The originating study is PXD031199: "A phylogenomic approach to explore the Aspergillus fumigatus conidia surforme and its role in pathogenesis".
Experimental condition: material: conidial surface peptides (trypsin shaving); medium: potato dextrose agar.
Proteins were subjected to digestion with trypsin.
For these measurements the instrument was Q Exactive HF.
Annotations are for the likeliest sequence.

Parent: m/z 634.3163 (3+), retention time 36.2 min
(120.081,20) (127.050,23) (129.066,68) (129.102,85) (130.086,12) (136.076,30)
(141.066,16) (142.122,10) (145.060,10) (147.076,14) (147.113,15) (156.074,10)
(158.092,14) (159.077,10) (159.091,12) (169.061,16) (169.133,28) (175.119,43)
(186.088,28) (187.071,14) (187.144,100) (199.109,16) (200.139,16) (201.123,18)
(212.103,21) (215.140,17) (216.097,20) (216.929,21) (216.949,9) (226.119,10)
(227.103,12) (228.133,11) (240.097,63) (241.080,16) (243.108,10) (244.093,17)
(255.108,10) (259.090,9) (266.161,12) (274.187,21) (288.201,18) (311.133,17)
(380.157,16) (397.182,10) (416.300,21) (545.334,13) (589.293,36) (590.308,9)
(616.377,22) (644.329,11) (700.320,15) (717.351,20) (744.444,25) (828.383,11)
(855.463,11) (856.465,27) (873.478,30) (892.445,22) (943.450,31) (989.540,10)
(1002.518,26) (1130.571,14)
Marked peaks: 175.12 y1 +R, 288.20 y2 +L, 416.30 y3 +K, 545.33 y4 +E, 616.38 y5 +A, 744.44 y6 +Q, 873.48 y7 +E, 1002.52 y8 +E, 1130.57 y10 +GA, 828.38 b8, 158.09 y1-NH3, 200.14 y3-NH3^2, 855.46 y7-H2O, 856.47 y7-NH3, 240.10 b2-H2O, 241.08 b2-NH3, 311.13 b3-H2O
Interpretation: EQANLNTGAEEQAEKLR
Estimated confidence: confident, 99%
Modifications: none | Elemental formula: C77H129N25O31 | Theoretical neutral mass: 1899.9286 Da | Precursor mass error: -0.8 ppm | Bonds covered: 10 of 16 | Measured neutral mass: 1899.927 Da | Order taken from the database: E1-T7